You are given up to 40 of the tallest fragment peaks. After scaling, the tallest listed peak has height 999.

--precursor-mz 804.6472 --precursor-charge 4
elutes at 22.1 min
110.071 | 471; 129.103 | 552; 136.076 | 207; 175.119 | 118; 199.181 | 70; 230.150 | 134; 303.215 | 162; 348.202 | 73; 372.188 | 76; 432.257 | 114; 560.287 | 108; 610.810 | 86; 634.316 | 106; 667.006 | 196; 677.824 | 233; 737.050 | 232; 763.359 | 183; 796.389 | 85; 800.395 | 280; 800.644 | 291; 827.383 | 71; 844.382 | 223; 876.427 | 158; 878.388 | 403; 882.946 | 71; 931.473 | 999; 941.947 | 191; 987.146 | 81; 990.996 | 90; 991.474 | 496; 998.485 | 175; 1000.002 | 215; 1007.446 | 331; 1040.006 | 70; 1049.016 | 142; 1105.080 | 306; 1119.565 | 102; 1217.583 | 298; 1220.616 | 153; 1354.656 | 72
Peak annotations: y1+ +R (175.119); y2+ +K (303.215); y3+ +E (432.257); y5+ +SD (634.316); y6+ +E (763.359); y7+ +D (878.388); y8+ +L (991.474); y9+ +K (1119.565); y9++ (560.287); y10+ +T (1220.616); y10++ (610.810); y15++ (882.946); y16++ +P (931.473); y17++ +H (1000.002); y17+++ (667.006); y19++ +PI (1105.080); y19+++ (737.050); y26+++ (987.146); b3+ +KQD (372.188); b8+ (844.382); b9+ +Y (1007.446); b11+ +PI (1217.583); b12++ +H (677.824); b16++ (876.427); b17++ +M (941.947); b18++ +I (998.485); b19++ +T (1049.016); y17-H2O++ (990.996); b19-H2O++ (1040.006); prec-NH3++++ (800.395); int(TK) (230.150); int(PIH) (348.202); imm H (110.071); imm Y (136.076); prec-NH3++++ M+1 (800.644)
Leading candidate: KQDGNETAYPIHPSNVMITKLDESDEKR
Match probability: 99%
Modifications: none; Calculated monoisotopic mass: 3214.5565 Da; Intensity explained: 90%; Backbone bonds with an ion: 18 of 27; Taxon: Methanococcus maripaludis; Neutral mass: 3214.560 Da; Order taken from the database: K1-Q2, G4-A8, P10-I11, S14-V16, S24-D25

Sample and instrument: The study covers Nitratidesulfovibrio vulgaris str. Hildenborough and Methanococcus maripaludis S2. Sample conditions: treatment: monoculture; material: whole cells; medium: CCMA medium, anaerobic, 37 °C; time: stationary phase. The digest was prepared with trypsin. Instrument = Orbitrap Exploris 480; fragmentation = HCD.